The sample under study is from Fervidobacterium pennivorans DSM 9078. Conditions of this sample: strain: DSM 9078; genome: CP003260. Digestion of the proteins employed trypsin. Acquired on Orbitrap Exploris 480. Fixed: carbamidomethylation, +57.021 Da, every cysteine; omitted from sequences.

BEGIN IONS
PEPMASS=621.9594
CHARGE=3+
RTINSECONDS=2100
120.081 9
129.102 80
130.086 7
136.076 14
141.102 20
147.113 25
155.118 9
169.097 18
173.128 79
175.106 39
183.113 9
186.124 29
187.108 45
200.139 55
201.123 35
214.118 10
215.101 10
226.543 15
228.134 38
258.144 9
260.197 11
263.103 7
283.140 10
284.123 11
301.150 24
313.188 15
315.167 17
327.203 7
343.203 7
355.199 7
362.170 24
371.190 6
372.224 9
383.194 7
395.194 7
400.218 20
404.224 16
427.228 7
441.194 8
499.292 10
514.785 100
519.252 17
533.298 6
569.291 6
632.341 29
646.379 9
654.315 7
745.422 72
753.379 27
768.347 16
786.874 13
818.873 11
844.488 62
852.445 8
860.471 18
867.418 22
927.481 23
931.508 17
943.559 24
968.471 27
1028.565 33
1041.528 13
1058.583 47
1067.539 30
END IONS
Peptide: NITM[Oxidation]DEWNREANVQK
Match probability: 60%
Measured neutral mass: 1862.856 Da
Fragment matches: 129.102 is y1-H2O+; 200.139 is a2+; 228.134 is b2+; 147.113 is y1+; 768.347 is y12++; 786.874 is y13-CH4SO++; 818.873 is y13++; 258.144 is y2-NH3+; 130.086 is y1-NH3+